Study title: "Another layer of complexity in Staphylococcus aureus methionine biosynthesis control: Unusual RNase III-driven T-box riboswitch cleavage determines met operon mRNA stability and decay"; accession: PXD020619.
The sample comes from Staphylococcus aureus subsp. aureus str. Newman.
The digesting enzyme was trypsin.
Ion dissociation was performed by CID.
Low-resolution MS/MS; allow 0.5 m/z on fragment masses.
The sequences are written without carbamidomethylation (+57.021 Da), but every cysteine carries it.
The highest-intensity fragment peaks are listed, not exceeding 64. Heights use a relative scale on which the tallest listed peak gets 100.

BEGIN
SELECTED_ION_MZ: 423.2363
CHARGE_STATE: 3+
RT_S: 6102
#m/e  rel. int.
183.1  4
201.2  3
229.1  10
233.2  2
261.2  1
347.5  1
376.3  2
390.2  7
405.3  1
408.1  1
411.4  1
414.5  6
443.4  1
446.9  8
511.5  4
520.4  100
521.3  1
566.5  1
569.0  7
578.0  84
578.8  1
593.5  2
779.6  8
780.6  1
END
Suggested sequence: IDFIWSHTLK(+8) - 99%
Mods: a heavy SILAC label on K10
Chemical formula: C55[13C]6H90N12[15N]2O15
Theoretical neutral mass: 1266.6852 Da
Explained intensity: 91%
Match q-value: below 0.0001
Annotation: 520.4 = y(8)++, 578.0 = y(9)++, 229.1 = b(2), 446.9 = y(7)++, 779.6 = y(6), 569.0 = y(9)-H2O++, 390.2 = y(6)++, 511.5 = y(8)-H2O++, 201.2 = a(2), 376.3 = b(3), 593.5 = y(5), 780.6 = y(6) isotope